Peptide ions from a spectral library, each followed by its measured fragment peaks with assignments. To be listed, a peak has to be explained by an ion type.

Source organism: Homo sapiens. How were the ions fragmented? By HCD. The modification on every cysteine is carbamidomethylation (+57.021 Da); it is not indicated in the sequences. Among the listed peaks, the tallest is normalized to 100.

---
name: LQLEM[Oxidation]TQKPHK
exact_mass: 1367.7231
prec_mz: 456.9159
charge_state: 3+
peaks:
- [564.30, 100, "y9²⁺"]
- [242.15, 78, "b2"]
- [619.82, 69, "y10-NH3²⁺"]
- [381.22, 43, "y3"]
- [532.30, 29, "y9-CH4SO²⁺"]
- [443.24, 28, "y7²⁺"]
- [225.12, 25, "b2-NH3"]
- [235.12, 23, "internal-PH"]
- [628.83, 23, "y10²⁺ iso1"]
- [355.24, 21, "b3"]
- [619.32, 21, "y10-H2O²⁺"]
- [628.33, 20, "y10²⁺"]
- [498.75, 19, "y8-H2O²⁺"]
- [129.10, 18, "y1-H2O"]
- [507.76, 17, "y8²⁺"]
- [215.14, 17, "internal-LE-CO"]
- [738.43, 15, "y6"]
- [363.21, 14, "y3-H2O"]
- [147.11, 9, "y1"]
- [243.13, 9, "internal-LE"]
- [130.09, 8, "y1-NH3"]
- [214.16, 8, "a2"]
- [284.17, 8, "y2"]
- [509.32, 8, "y4"]
- [434.23, 7, "y7-H2O²⁺"]
- [499.25, 7, "y8-NH3²⁺"]
- [885.47, 6, "y7"]
- [266.16, 6, "y2-H2O"]
- [476.26, 6, "y8-CH4SO²⁺ iso1"]
- [637.37, 5, "y5"]
- [475.76, 5, "y8-CH4SO²⁺"]
- [411.24, 5, "y7-CH4SO²⁺"]
- [451.24, 5, "p-NH3³⁺"]
- [110.07, 4, "imm H"]
Confidence: very strong

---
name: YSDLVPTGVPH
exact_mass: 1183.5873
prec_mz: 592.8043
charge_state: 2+
peaks:
- [253.13, 100, "y2"]
- [136.08, 44, "imm Y"]
- [235.12, 43, "y2-H2O"]
- [366.13, 40, "b3"]
- [607.32, 29, "y6"]
- [156.08, 20, "y1"]
- [348.12, 17, "b3-H2O"]
- [316.15, 15, "internal-SDL"]
- [451.22, 13, "a4"]
- [223.11, 10, "a2"]
- [355.20, 10, "internal-VPTG"]
- [479.22, 9, "b4"]
- [110.07, 9, "imm H"]
- [251.10, 7, "b2"]
- [201.12, 6, "internal-DL-CO"]
- [229.12, 6, "internal-DL"]
- [415.22, 6, "internal-SDLV"]
- [256.13, 5, "internal-PTG"]
- [550.29, 5, "a5"]
- [706.39, 4, "y7"]
- [233.09, 3, "b2-H2O"]
- [589.31, 3, "y6-H2O"]
- [258.15, 3, "internal-TGV"]
- [185.17, 3, "internal-LV-CO"]
- [238.12, 3, "internal-PTG-H2O"]
- [199.11, 3, "internal-PT"]
- [304.16, 3, "y6²⁺"]
- [409.22, 2, "y4"]
- [213.16, 2, "internal-LV"]
- [452.25, 2, "internal-PTGVP"]
- [578.29, 2, "b5"]
- [510.27, 2, "y5"]
- [171.11, 2, "internal-PT-CO"]
Confidence: very strong

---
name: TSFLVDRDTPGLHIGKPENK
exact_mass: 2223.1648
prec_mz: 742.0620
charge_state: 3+
peaks:
- [110.07, 100, "imm H"]
- [120.08, 61, "imm F"]
- [1302.67, 58, "b12"]
- [487.25, 52, "y4"]
- [672.37, 46, "y6"]
- [129.10, 41, "y1-H2O"]
- [261.16, 35, "y2"]
- [785.45, 33, "y7"]
- [720.37, 31, "b13²⁺"]
- [318.14, 25, "b3-H2O"]
- [736.39, 25, "p-NH3³⁺"]
- [934.46, 23, "b8"]
- [1274.67, 22, "a12"]
- [461.76, 22, "y8²⁺"]
- [161.09, 20, "a2"]
- [1189.59, 19, "b11"]
- [147.11, 18, "y1"]
- [888.48, 17, "y16²⁺"]
- [189.09, 16, "b2"]
- [1035.51, 16, "b9"]
- [251.15, 14, "internal-LH"]
- [945.51, 14, "y17²⁺ iso1"]
- [1018.55, 14, "y18²⁺"]
- [922.51, 14, "y8"]
- [336.16, 12, "b3"]
- [223.15, 11, "internal-LH-CO"]
- [143.12, 11, "internal-GL-CO"]
- [130.09, 11, "y1-NH3"]
- [736.06, 11, "p-H2O³⁺"]
- [982.52, 11, "b18²⁺"]
- [869.47, 10, "b16²⁺"]
- [655.35, 9, "y6-NH3"]
- [945.02, 9, "y17²⁺"]
- [470.22, 8, "y4-NH3"]
- [453.25, 8, "y8-NH3²⁺"]
- [227.10, 8, "internal-PE"]
- [679.37, 8, "y18³⁺"]
- [595.34, 8, "y11²⁺"]
- [341.14, 7, "internal-PEN"]
- [469.24, 7, "y4-H2O"]
- [781.43, 7, "y14²⁺"]
- [244.13, 7, "y4²⁺"]
- [838.95, 6, "y15²⁺"]
- [645.86, 6, "y12²⁺"]
- [708.38, 6, "y19³⁺"]
- [171.11, 6, "internal-GL"]
- [768.43, 6, "y7-NH3"]
Confidence: very strong

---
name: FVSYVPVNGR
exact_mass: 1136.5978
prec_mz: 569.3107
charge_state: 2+
peaks:
- [891.47, 100, "y8"]
- [542.31, 93, "y5"]
- [219.15, 56, "a2"]
- [120.08, 46, "imm F"]
- [247.15, 21, "b2"]
- [641.38, 19, "y6"]
- [804.44, 15, "y7"]
- [350.17, 12, "internal-VSY"]
- [251.11, 11, "internal-SY"]
- [334.18, 10, "b3"]
- [332.16, 8, "internal-VSY-H2O"]
- [316.17, 7, "b3-H2O"]
- [525.28, 7, "y5-NH3"]
- [223.11, 7, "internal-SY-CO"]
- [136.08, 7, "imm Y"]
- [479.23, 7, "b4-H2O"]
- [346.19, 3, "y3"]
- [187.11, 2, "internal-VS"]
- [175.12, 2, "y1"]
Confidence: very strong

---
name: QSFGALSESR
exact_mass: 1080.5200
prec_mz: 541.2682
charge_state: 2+
peaks:
- [532.26, 100, "p-H2O²⁺"]
- [866.44, 73, "y8"]
- [719.37, 71, "y7"]
- [591.31, 58, "y5"]
- [478.23, 52, "y4"]
- [403.16, 42, "b4-NH3"]
- [120.08, 37, "imm F"]
- [262.15, 29, "y2"]
- [662.35, 26, "y6"]
- [198.09, 23, "b2-H2O"]
- [953.47, 19, "y9"]
- [346.14, 15, "b3-NH3"]
- [216.10, 13, "b2"]
- [474.20, 12, "b5-NH3"]
- [188.10, 10, "a2"]
- [391.20, 10, "y3"]
- [175.12, 7, "y1"]
- [345.16, 6, "b3-H2O"]
- [205.10, 6, "internal-FG"]
- [363.17, 3, "b3"]
- [199.07, 3, "b2-NH3"]
- [473.21, 3, "b5-H2O"]
- [276.14, 3, "internal-FGA"]
- [586.30, 3, "b6-H2O"]
- [935.46, 3, "y9-H2O"]
- [461.20, 2, "y4-NH3"]
- [802.37, 2, "b8-H2O"]
- [402.18, 2, "b4-H2O"]
- [245.12, 2, "y2-NH3"]
Confidence: very strong